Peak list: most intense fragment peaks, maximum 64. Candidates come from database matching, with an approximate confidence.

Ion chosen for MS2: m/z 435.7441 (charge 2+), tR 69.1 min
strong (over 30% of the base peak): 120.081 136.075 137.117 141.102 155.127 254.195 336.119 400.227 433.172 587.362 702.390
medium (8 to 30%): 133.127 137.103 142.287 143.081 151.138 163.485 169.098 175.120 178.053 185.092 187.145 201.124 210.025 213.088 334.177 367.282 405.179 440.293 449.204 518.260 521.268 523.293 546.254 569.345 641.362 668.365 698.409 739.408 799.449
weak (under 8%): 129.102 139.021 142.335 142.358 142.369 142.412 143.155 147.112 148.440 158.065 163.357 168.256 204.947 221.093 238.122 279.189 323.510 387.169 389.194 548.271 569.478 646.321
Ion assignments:
y1 +K[+8.0142] 155.127
y2 +V 254.195
y3 +I 367.282
y5 +GY 587.362
y6 +D 702.390
y7 +P 799.449
y7++ 400.227
b2 +AP 169.098
y1-H2O 137.117
a2 141.102
internal GYI 334.177
internal DGY 336.119
internal PDGY 433.172
internal DGYI 449.204
internal PDGYI 546.254
imm. Y 136.075
Peptide matches:
1. APDGYIVK[+8.0142] (99%)
PTMs: a heavy SILAC label on K8
Molecular formula: C34[13C]6H63N7[15N]2O12
Monoisotopic mass: 869.4738 Da
Matched intensity: 54%
Bonds covered: 6 of 7
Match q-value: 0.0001
Source protein: ATP-dependent RNA helicase DDX1 (DDX1, Q92499)
Protein positions: 261-268
Order taken from the database: G4-Y5

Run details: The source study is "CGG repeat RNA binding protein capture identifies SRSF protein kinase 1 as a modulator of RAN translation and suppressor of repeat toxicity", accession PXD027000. Sampled organism(s): Homo sapiens. Experimental condition: strain: HEK293T; material: cells; extract: FLAG pull-down of PP7-tagged RNA. Digestion enzyme: trypsin. Fragmentation was carried out by HCD, with Orbitrap Fusion as the instrument.